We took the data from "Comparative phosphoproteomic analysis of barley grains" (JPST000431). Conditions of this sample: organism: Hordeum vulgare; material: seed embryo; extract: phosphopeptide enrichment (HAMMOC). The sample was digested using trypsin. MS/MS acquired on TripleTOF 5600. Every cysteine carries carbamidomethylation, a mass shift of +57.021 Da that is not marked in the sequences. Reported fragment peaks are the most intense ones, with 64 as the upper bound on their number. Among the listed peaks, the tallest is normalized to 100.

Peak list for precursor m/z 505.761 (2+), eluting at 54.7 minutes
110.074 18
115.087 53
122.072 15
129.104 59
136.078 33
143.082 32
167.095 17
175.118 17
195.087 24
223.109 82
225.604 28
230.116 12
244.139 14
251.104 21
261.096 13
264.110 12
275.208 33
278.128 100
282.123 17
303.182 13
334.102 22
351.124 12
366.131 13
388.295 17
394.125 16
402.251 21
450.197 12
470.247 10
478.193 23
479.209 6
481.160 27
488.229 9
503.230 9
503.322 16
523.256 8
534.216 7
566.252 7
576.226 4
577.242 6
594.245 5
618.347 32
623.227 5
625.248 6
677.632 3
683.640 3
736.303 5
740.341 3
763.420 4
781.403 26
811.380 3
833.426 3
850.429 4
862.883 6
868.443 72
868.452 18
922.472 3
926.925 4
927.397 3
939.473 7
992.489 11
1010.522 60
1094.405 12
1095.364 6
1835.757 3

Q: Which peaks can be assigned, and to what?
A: [(868.44, "y7"), (1010.52, "parent"), (129.10, "y1-H2O"), (115.09, "a2"), (136.08, "immonium Y"), (275.21, "y2"), (143.08, "b2"), (618.35, "y5"), (481.16, "internal-SYDD"), (781.40, "y6"), (388.30, "y3"), (394.13, "internal-YDD"), (503.32, "y4"), (366.13, "internal-SYD"), (230.12, "b3"), (470.25, "y8(2+)"), (939.47, "y8"), (623.23, "b6"), (736.30, "b7"), (850.43, "y7-H2O")]

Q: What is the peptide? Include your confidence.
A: AASYDDIKK, probability 99%

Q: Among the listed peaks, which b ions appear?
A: b2, b3, b6 and b7.